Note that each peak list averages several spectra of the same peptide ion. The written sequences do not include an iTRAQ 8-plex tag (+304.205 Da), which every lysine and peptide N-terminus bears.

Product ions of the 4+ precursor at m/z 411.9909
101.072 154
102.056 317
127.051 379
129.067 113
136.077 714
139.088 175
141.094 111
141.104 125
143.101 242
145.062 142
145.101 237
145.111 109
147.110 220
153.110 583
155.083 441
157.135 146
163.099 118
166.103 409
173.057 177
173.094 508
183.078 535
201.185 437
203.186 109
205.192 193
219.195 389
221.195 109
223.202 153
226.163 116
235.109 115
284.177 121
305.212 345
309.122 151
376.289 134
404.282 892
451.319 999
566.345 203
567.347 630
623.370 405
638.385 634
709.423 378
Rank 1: VYAAIEAGDK
Confidence: near certain
PTMs: only the fixed ones | Elemental formula: C60[13C]14H121N17[15N]2O22 | Theoretical neutral mass: 1643.9344 Da | Matched intensity: 52% | Protein: Small ribosomal subunit protein bS20 (rpsT, P0A7U7) | Residues: 35-44 | Protein's organism: Escherichia coli
Peak assignments:
101.072 154 int. AG-CO
102.056 317 imm(E)
127.051 379 n/a
129.067 113 int. AG
136.077 714 imm(Y)
139.088 175 n/a
141.094 111 n/a
141.104 125 n/a
143.101 242 n/a
145.062 142 int. GD-CO
145.101 237 n/a
145.111 109 n/a
147.110 220 n/a
153.110 583 n/a
155.083 441 n/a
157.135 146 n/a
163.099 118 n/a
166.103 409 n/a
173.057 177 int. GD
173.094 508 n/a
183.078 535 n/a
201.185 437 n/a
203.186 109 n/a
205.192 193 n/a
219.195 389 n/a
221.195 109 n/a
223.202 153 n/a
226.163 116 y1 2+
235.109 115 int. YA
284.177 121 n/a
305.212 345 cleaved tag
309.122 151 n/a
376.289 134 a1
404.282 892 b1
451.319 999 y1
566.345 203 y2
567.347 630 b2
623.370 405 y3
638.385 634 b3
709.423 378 b4

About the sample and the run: The sample was obtained from Escherichia coli. MS2 fragmentation method: HCD.